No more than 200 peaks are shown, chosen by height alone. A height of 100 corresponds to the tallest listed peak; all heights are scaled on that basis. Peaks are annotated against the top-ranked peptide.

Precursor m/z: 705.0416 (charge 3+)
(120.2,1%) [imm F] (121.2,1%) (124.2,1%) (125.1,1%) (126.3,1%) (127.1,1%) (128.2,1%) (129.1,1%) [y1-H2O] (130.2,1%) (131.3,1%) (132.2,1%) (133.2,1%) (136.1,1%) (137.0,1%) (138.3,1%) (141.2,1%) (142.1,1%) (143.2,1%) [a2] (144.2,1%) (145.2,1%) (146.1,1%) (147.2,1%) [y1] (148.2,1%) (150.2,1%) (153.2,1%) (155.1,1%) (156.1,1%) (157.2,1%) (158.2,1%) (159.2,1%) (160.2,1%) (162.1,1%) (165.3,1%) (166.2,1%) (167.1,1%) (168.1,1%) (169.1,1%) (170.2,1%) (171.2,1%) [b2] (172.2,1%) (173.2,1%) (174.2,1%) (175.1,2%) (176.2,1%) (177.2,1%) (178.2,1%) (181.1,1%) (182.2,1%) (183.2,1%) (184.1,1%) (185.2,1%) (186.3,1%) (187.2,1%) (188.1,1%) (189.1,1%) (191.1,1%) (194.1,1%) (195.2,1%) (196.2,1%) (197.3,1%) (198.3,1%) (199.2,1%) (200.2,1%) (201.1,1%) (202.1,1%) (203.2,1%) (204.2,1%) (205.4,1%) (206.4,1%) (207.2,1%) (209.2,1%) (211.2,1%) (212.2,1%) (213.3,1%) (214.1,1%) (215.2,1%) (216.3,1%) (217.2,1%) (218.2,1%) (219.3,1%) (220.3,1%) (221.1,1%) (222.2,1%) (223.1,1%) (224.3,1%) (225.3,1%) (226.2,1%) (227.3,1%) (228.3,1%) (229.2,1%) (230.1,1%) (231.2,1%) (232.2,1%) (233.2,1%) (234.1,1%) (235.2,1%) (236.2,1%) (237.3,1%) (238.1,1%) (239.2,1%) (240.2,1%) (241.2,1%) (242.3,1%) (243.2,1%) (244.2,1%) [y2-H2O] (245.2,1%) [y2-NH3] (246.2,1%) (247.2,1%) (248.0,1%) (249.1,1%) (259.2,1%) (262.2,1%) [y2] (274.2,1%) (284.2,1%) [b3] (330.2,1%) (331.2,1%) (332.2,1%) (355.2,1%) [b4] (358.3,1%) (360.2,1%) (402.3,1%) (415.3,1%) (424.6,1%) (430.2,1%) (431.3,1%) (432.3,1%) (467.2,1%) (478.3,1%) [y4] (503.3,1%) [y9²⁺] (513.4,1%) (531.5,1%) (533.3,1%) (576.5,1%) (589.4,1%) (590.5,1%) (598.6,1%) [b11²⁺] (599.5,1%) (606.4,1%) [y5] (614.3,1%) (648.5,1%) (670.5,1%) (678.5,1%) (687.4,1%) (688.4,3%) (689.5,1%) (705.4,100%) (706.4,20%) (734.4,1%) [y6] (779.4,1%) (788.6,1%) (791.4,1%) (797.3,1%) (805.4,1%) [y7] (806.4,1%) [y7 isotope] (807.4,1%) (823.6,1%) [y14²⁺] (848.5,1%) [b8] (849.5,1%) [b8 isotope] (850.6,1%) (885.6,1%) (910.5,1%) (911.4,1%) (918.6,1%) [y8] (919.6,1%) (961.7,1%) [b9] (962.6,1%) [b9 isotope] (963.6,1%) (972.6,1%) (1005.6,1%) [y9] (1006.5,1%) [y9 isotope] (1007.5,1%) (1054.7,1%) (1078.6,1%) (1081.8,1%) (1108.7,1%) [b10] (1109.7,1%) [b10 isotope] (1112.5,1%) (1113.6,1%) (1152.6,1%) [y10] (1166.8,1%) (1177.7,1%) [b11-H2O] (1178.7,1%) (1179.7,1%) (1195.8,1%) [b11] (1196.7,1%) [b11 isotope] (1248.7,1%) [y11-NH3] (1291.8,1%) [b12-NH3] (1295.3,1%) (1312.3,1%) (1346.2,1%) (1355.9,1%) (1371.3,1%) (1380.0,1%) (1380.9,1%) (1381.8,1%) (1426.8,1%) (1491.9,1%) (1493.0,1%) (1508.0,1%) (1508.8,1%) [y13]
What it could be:
1. AVLALHQDLFSLAQQCIDK (confidence 0.99)
Modifications: none; Calculated mass: 2112.1038 Da; Intensity explained: 10%; Measured neutral mass: 2112.103 Da

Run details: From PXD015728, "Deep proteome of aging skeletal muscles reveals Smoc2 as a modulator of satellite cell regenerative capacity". Sample origin: Homo sapiens. Digestion of the proteins employed trypsin. The instrument used was Orbitrap Fusion Lumos. Low-resolution MS/MS; allow 0.5 m/z on fragment masses.